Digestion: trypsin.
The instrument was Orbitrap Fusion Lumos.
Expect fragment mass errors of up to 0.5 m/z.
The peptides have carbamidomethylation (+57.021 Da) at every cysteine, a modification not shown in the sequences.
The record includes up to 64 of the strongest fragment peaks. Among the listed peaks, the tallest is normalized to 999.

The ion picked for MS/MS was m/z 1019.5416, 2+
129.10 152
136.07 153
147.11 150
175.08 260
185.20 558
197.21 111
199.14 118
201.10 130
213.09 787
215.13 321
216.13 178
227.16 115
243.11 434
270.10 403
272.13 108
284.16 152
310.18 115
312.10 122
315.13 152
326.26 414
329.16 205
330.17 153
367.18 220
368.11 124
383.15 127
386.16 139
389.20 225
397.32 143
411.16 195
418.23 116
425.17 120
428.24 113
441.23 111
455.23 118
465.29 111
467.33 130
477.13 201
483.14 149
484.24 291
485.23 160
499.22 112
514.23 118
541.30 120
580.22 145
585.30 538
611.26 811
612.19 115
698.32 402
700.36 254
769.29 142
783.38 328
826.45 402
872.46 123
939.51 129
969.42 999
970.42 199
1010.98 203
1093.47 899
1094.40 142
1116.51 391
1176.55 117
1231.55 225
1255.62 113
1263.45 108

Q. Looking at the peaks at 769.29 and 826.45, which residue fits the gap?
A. The spacing of 57.16 matches glycine (G), whose residue mass is 57.02.

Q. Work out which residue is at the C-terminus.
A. K (lysine).

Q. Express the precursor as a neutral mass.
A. By the relation M = (m/z − 1.00728) × 2, M is 2037.069 Da.

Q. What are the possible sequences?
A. LVIASGGLSM(+15.99)PGLGASPFGYK (99%)

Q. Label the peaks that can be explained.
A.
1093.47,y11
611.26,y5
213.09,b2
185.20,a2
326.26,b3
826.45,y8
698.32,y6
484.24,b5
367.18,y3
136.07,imm(Y)
129.10,y1-H2O
147.11,y1
580.22,b7-H2O
397.32,b4
769.29,y7
1094.40,y11 M+1
939.51,y9
541.30,b6
514.23,y4
310.18,y2
612.19,y5 M+1

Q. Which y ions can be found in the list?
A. y1, y2, y3, y4, y5, y6, y7, y8, y9 and y11.

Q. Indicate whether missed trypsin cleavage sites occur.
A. No, none.